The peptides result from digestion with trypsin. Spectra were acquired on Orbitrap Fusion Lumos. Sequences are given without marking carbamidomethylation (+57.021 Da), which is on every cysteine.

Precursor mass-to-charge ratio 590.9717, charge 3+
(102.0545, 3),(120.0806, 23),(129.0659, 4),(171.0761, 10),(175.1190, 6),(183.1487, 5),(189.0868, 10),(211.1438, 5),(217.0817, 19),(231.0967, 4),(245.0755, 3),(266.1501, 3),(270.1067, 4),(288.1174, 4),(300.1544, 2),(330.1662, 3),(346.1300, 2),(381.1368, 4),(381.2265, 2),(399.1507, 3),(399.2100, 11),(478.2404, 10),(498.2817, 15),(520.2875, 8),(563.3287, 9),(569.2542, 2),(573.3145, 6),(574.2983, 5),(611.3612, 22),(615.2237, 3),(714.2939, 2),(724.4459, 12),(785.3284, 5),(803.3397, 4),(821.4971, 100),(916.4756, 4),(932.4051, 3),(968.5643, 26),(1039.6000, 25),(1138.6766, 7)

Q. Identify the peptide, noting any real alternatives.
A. TDEGTEVAFPLLVSHR
Est. probability: 99%

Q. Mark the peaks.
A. {"821.4971": "y7", "968.5643": "y8", "1039.6000": "y9", "120.0806": "imm F", "611.3612": "y5", "217.0817": "b2", "498.2817": "y4", "724.4459": "y6", "399.2100": "y3", "189.0868": "a2", "1138.6766": "y10", "175.1190": "y1", "183.1487": "internal PL-CO", "211.1438": "internal PL", "785.3284": "b8-H2O", "270.1067": "internal EGT-H2O", "231.0967": "internal TE", "288.1174": "internal EGT", "803.3397": "b8", "245.0755": "internal DE", "932.4051": "b9-H2O", "615.2237": "b6-H2O", "102.0545": "imm E", "330.1662": "internal TEV", "714.2939": "b7-H2O", "300.1544": "internal EVA"}

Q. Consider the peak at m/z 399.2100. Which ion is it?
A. Peak at m/z 399.2100, assigned y3: the last 3 residues (SHR), charge 1+.

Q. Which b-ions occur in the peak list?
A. b2 and b8.

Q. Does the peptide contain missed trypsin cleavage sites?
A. No missed sites.

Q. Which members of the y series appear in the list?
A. y1, y3, y4, y5, y6, y7, y8, y9 and y10.